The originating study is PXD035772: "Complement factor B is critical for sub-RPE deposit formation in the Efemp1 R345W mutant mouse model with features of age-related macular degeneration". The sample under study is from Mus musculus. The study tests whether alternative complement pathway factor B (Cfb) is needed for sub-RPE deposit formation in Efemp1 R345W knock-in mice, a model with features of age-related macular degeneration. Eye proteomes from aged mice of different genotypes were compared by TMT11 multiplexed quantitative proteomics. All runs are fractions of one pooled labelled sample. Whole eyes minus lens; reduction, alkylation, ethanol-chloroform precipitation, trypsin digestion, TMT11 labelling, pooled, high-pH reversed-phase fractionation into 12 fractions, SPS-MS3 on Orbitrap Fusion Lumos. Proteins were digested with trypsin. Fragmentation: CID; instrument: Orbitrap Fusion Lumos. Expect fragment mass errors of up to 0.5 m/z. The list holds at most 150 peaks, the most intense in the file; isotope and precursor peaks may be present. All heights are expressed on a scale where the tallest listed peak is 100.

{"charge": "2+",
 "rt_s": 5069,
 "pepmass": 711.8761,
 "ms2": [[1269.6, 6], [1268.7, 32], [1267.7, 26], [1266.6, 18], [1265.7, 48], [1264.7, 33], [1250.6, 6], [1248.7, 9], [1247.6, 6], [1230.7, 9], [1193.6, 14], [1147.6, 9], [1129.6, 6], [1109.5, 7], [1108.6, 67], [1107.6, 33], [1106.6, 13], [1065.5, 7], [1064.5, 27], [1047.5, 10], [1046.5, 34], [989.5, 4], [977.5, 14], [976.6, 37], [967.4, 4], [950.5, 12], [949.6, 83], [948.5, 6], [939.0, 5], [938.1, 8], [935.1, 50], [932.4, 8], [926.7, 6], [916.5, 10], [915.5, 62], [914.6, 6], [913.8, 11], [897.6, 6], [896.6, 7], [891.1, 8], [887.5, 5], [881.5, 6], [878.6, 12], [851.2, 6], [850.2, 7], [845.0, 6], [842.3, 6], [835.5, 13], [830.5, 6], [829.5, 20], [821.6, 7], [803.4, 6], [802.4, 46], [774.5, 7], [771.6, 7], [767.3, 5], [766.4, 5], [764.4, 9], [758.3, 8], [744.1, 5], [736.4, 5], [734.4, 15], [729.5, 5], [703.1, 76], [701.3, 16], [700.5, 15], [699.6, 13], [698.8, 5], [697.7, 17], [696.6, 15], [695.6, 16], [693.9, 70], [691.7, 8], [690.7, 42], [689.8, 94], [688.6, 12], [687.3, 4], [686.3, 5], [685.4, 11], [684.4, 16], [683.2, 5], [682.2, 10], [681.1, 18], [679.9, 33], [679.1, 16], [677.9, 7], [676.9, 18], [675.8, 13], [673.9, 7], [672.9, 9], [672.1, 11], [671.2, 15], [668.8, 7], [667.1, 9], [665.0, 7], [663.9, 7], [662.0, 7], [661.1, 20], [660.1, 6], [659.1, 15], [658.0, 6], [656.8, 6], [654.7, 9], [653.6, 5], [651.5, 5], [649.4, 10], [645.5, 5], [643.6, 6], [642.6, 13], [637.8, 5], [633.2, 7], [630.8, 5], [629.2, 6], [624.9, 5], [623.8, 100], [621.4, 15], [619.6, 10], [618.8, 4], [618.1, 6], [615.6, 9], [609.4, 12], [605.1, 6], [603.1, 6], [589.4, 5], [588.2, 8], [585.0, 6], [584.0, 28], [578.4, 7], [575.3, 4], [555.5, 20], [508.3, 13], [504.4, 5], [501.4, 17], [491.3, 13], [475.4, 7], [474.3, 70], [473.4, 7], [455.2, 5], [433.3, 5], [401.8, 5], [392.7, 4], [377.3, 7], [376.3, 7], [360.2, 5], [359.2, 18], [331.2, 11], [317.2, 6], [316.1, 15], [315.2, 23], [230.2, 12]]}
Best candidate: [+229.1629]-EDNTLIMTTR
Reliability: 99%
PTMs: a TMT 6/10/11-plex tag on the N-terminus
Chemical formula: C56[13C]4H104N15[15N]O21S
Error: -0.8 ppm
Matched intensity: 26%
Organism: Mus musculus
Precursor neutral mass: 1421.738 Da
Labelled peaks: 508.3 = y4, 621.4 = y5 +I, 734.4 = y6 +L, 835.5 = y7 +T, 949.6 = y8 +N, 1064.5 = y9 +D, 359.2 = b1 +[+229.1629]-E, 474.3 = b2 +D, 588.2 = b3 +N, 802.4 = b5 +TL, 915.5 = b6 +I, 1046.5 = b7 +M, 1147.6 = b8 +T, 1248.7 = b9 +T, 491.3 = y4-NH3, 1129.6 = b8-H2O, 1230.7 = b9-H2O, 331.2 = a1, 887.5 = a6, 703.1 = p-H2O²⁺, 803.4 = b5 iso1, 916.5 = b6 iso1, 950.5 = y8 iso1, 1065.5 = y9 iso1